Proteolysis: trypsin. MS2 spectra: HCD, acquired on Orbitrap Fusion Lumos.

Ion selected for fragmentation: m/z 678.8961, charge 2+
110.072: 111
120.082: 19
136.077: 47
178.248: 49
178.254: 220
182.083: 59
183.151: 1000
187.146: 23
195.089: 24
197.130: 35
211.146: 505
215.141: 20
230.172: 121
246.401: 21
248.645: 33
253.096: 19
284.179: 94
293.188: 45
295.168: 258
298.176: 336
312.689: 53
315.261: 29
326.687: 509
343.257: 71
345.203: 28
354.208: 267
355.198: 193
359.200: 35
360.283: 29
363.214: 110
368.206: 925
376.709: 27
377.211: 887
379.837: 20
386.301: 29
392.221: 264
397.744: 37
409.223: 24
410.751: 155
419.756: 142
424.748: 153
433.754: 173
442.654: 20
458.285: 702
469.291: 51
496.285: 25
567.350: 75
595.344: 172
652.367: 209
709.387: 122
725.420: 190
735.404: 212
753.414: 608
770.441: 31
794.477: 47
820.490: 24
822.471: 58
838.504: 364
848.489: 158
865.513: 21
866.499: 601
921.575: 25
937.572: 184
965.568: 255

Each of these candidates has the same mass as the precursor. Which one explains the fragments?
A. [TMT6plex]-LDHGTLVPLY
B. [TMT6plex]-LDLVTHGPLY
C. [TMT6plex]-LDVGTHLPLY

A

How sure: very strong
Peak labels:
imm H	110.07
imm Y	136.08
y1	182.08
internal-PL-CO	183.15
internal-TL-CO	187.15
internal-HG	195.09
internal-VP	197.13
internal-PL	211.15
internal-TL	215.14
whole tag	230.17
internal-DH	253.10
y2	295.17
a1	315.26
b1	343.26
b5-H2O++	368.21
b5++	377.21
y3	392.22
internal-HGTL	409.22
b6-H2O++	424.75
b6++	433.75
b2	458.29
a3	567.35
b3	595.34
b4	652.37
a5	725.42
b5-H2O	735.40
b5	753.41
a6	838.50
b6-H2O	848.49
b6	866.50
a7	937.57
b7	965.57